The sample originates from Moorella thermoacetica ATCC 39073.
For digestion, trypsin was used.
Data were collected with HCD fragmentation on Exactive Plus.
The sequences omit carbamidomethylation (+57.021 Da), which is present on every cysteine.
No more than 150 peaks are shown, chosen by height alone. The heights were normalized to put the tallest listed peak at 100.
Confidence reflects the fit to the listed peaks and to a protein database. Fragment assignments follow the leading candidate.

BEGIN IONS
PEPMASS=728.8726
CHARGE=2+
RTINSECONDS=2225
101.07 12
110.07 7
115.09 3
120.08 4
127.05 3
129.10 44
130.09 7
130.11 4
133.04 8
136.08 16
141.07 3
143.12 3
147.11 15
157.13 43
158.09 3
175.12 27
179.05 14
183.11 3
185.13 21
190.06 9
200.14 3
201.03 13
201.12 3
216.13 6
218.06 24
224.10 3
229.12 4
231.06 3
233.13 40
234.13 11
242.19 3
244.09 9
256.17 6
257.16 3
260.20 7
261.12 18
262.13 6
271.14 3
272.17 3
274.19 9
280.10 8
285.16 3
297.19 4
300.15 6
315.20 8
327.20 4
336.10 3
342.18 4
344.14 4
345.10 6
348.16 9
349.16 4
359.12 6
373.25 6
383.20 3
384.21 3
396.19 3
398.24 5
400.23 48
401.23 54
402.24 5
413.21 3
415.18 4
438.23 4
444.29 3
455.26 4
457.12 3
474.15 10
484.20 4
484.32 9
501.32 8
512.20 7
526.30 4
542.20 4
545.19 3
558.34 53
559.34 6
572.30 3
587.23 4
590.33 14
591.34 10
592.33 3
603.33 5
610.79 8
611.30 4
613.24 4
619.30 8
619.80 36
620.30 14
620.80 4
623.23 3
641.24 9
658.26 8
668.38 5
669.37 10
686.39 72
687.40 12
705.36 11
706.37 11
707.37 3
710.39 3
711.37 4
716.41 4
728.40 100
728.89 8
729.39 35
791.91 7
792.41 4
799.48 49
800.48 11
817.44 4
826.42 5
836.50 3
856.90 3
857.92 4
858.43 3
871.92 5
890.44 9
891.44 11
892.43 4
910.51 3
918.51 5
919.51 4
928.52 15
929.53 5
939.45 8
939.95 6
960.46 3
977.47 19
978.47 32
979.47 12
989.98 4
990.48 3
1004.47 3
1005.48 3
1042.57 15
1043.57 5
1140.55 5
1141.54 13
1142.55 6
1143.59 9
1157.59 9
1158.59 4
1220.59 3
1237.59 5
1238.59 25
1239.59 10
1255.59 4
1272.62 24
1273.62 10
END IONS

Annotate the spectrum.
101.07 immonium Q, 157.13 a2+, 158.09 y1-NH3+, 175.12 y1+, 185.13 b2+, 257.16 y2-NH3+, 274.19 y2+, 285.16 internal-GGAV, 300.15 b3+, 327.20 internal-GAVV, 344.14 internal-LDD, 345.10 internal-DDN, 359.12 internal-DNE, 415.18 b4+, 444.29 y4+, 474.15 internal-DDNE, 501.32 y5+, 512.20 b5-NH3+, 558.34 y6+, 559.34 y6+ 13C, 641.24 b6-NH3+, 658.26 b6+, 669.37 y7-NH3+, 686.39 y7+, 687.40 y7+ 13C, 799.48 y8+, 800.48 y8+ 13C, 910.51 y9-H2O+, 928.52 y9+, 929.53 y9+ 13C, 1042.57 y10+, 1043.57 y10+ 13C, 1157.59 y11+, 1158.59 y11+ 13C, 1255.59 y12-NH3+, 1272.62 y12+, 1273.62 y12+ 13C

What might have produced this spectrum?
ALDDNEIQGGAVVR - confident
Looks chimeric with: GCPYSGQDGCLLK, charge 2, m/z 727.82; its peaks: 147.11 y1+, 218.06 b2+, 260.20 y2+, 590.33 y5+, 705.36 y6+, 890.44 y8+, 977.47 y9+, 1237.59 y11+